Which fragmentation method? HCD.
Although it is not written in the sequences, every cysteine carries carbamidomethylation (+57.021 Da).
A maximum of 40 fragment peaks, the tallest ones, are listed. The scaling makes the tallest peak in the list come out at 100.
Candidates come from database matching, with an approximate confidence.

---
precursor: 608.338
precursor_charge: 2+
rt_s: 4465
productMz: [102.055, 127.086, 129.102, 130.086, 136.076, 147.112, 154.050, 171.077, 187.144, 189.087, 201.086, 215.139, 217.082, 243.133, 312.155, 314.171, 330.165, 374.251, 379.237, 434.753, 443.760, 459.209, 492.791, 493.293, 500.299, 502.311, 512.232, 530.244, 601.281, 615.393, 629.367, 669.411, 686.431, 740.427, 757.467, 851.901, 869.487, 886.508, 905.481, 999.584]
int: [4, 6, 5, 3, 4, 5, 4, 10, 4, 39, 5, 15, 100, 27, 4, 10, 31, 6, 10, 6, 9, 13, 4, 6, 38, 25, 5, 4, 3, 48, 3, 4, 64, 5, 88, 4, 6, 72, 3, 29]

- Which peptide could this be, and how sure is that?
  SELEAALQRAK
Conf.: very high
Alternatives: none close

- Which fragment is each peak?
  147.112: y1 | 374.251: y3 | 502.311: y4 | 615.393: y5 | 686.431: y6 | 757.467: y7 | 379.237: y7^2+ | 886.508: y8 | 443.760: y8^2+ | 999.584: y9 | 500.299: y9^2+ | 217.082: b2 | 330.165: b3 | 459.209: b4 | 530.244: b5 | 601.281: b6 | 129.102: y1-H2O | 130.086: y1-NH3 | 669.411: y6-NH3 | 869.487: y8-NH3 | 434.753: y8-H2O^2+ | 312.155: b3-H2O | 512.232: b5-H2O | 189.087: a2 | 201.086: internal EA | 215.139: internal EL-CO | 243.133: internal EL | 314.171: internal LEA | 102.055: immonium E

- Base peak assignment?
  Peak m/z 217.082 -> b2: the first 2 residues (SE), charge 1+.

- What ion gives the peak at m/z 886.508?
  At m/z 886.508 the ion is y8, which denotes the last 8 residues (EAALQRAK), charge 1+.